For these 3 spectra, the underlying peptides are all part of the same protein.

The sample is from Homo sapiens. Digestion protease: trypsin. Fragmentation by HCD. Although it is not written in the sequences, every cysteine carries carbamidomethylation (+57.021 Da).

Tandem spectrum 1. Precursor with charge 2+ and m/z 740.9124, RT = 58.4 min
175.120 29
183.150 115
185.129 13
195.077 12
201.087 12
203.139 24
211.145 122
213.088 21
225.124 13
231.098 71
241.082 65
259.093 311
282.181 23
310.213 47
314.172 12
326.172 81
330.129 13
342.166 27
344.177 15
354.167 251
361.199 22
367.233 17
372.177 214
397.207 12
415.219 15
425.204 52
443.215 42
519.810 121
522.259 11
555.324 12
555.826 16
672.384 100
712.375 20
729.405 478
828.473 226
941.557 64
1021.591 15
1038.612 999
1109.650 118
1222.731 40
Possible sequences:
1) EELAPLVGPTLWR | almost certain, 99%
Interpreted peaks: 175.120 y1 | 183.150 int PL-28 | 185.129 int LA | 211.145 int PL | 231.098 a2 | 241.082 b2-18 | 259.093 b2 | 282.181 int LAP | 310.213 int PLV | 314.172 int ELA | 354.167 b3-18 | 361.199 y2 | 367.233 int PLVG | 372.177 b3 | 415.219 a4 | 425.204 b4-18 | 443.215 b4 | 519.810 y9^2 | 522.259 b5-18 | 555.324 y10^2 | 555.826 y10^2 M+1 | 672.384 y5 | 712.375 y6-17 | 729.405 y6 | 828.473 y7 | 941.557 y8 | 1021.591 y9-17 | 1038.612 y9 | 1109.650 y10 | 1222.731 y11

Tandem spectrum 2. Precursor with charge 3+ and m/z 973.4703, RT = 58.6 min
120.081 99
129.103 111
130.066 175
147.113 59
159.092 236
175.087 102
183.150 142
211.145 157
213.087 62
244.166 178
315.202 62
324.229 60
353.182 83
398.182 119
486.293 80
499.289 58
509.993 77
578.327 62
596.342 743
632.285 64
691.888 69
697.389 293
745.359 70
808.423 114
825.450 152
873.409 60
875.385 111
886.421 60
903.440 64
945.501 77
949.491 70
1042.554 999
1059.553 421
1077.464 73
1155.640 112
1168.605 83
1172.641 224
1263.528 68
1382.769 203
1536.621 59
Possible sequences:
1) M[Oxidation]EKEEDLWGEWSPILSFQTPPSAPK | highly likely, 95%
Interpreted peaks: 120.081 imm. F | 129.103 y1-18 | 147.113 y1 | 159.092 imm. W | 183.150 int PI-28 | 211.145 int PI | 213.087 b2-64 | 244.166 y2 | 315.202 y3 | 324.229 int PIL | 353.182 int PPSA | 499.289 y5 | 578.327 y6-18 | 596.342 y6 | 691.888 y13^2 | 697.389 y7 | 808.423 y8-17 | 825.450 y8 | 1059.553 y10 | 1077.464 b8 | 1172.641 y11 | 1263.528 b10 | 1382.769 y13 | 1536.621 b12

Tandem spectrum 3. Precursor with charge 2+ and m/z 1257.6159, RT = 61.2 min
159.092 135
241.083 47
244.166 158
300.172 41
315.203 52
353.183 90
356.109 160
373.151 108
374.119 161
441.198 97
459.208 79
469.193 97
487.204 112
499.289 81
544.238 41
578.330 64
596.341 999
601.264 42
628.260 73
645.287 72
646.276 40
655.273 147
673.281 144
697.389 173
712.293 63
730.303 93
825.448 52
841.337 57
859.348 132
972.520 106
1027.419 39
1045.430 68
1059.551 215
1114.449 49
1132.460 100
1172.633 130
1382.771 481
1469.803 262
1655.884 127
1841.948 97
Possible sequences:
1) EEDLWGEWSPILSFQTPPSAPK | almost certain, 99%
Interpreted peaks: 159.092 imm. W | 241.083 b2-18 | 244.166 y2 | 300.172 int LW | 315.203 y3 | 353.183 int PPSA | 356.109 b3-18 | 373.151 int WGE | 374.119 b3 | 459.208 a4 | 469.193 b4-18 | 487.204 b4 | 499.289 y5 | 544.238 int EDLW | 578.330 y6-18 | 596.341 y6 | 645.287 a5 | 655.273 b5-18 | 673.281 b5 | 697.389 y7 | 712.293 b6-18 | 730.303 b6 | 825.448 y8 | 841.337 b7-18 | 859.348 b7 | 972.520 y9 | 1027.419 b8-18 | 1045.430 b8 | 1059.551 y10 | 1114.449 b9-18 | 1132.460 b9 | 1172.633 y11 | 1382.771 y13 | 1469.803 y14 | 1655.884 y15 | 1841.948 y17

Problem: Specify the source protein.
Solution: Interleukin-27 receptor subunit alpha (IL27RA, Q6UWB1).

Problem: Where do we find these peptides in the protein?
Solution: MEKEEDLWGEWSPILSFQTPPSAPK (210-234), EEDLWGEWSPILSFQTPPSAPK (213-234), EELAPLVGPTLWR (412-424).

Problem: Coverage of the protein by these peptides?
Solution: The protein has 636 residues and they cover 38 of them (6%).